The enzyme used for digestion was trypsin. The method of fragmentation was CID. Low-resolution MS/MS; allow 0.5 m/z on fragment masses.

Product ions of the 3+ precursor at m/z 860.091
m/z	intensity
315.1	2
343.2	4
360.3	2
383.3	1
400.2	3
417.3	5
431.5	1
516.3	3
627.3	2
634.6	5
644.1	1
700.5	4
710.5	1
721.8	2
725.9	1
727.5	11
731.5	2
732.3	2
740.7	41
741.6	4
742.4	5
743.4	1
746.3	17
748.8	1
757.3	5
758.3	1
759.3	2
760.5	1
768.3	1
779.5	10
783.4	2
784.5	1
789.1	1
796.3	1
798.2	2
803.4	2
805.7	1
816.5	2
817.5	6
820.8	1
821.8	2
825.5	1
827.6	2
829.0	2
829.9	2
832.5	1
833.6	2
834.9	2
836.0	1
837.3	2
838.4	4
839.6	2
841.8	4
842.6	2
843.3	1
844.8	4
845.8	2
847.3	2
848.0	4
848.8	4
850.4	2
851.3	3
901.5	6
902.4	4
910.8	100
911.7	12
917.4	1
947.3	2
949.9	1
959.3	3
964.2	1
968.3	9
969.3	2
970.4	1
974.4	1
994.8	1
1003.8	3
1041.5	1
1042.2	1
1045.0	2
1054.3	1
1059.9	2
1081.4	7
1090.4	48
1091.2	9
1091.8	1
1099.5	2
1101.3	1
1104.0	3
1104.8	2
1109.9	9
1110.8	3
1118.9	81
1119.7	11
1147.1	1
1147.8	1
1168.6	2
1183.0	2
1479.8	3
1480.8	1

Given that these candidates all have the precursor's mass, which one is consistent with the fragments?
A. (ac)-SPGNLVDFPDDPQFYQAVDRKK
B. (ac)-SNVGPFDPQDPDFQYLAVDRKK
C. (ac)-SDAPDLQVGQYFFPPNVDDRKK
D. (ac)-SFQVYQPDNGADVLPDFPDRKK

Select B ((ac)-SNVGPFDPQDPDFQYLAVDRKK).

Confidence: 0.99
What each peak is:
| m/z | ion |
|---|---|
| 910.8 | y15^2 |
| 1118.9 | y19^2 |
| 1090.4 | y18^2 |
| 740.7 | y12^2 |
| 746.3 | y19^3 |
| 779.5 | y20^3 |
| 1109.9 | y19-H2O^2 or y19-NH3^2 |
| 968.3 | y16^2 |
| 901.5 | y15-H2O^2 |
| 634.6 | y10^2 |
| 742.4 | b7-NH3 |
| 343.2 | b3 |
| 838.4 | b8-H2O |
| 1479.8 | y12 |
| 400.2 | b4 |
| 759.3 | b7 |
| 798.2 | y13^2 |
| 315.1 | a3 |
| 839.6 | b8-H2O+i |
| 760.5 | b7+i |
| 1480.8 | y12+i |
| 743.4 | b7-NH3+i |